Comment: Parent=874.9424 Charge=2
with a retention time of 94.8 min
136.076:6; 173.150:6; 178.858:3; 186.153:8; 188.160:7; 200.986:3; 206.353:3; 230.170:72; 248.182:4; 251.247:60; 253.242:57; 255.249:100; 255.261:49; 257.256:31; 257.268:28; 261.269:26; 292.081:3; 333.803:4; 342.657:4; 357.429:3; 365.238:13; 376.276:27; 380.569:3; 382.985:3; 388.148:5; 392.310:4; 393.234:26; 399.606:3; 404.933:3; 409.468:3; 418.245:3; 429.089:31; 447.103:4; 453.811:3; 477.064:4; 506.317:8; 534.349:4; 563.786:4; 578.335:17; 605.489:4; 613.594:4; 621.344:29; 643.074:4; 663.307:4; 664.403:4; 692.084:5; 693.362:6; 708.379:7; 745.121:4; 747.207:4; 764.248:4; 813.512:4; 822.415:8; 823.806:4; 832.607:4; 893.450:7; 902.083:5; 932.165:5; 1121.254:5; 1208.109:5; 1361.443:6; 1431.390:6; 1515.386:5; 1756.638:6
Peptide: [TMT6plex]-YIDSNAYDSDK[TMT6plex]
Confidence: high
Modified residues: a TMT 6/10/11-plex tag on the N-terminus and a TMT 6/10/11-plex tag on K11; Elemental formula: C71[13C]8H119N15[15N]2O27; Calculated monoisotopic mass: 1747.8670 Da; Precursor error: +1.8 ppm; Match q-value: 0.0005; Precursor neutral mass: 1747.870 Da; Order not shown by the fragments: S9-D10
Labelled peaks:
* 136.076 = Y immonium
* 230.170 = tag ion
* 365.238 = a1
* 376.276 = y1
* 393.234 = b1
* 506.317 = b2
* 578.335 = y3
* 621.344 = b3
* 693.362 = y4
* 708.379 = b4
* 822.415 = b5
* 893.450 = b6

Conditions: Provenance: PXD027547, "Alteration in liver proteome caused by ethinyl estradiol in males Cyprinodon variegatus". The sample originates from Cyprinodon variegatus. Experimental condition: run type: fraction series; material: liver; sex: male; TMT mix: 5 ethinyl estradiol 100 ng/L pools and 5 solvent control (DMSO) pools; time: 7 days exposure. The proteins underwent trypsin digestion. Spectra were acquired on LTQ Orbitrap Elite.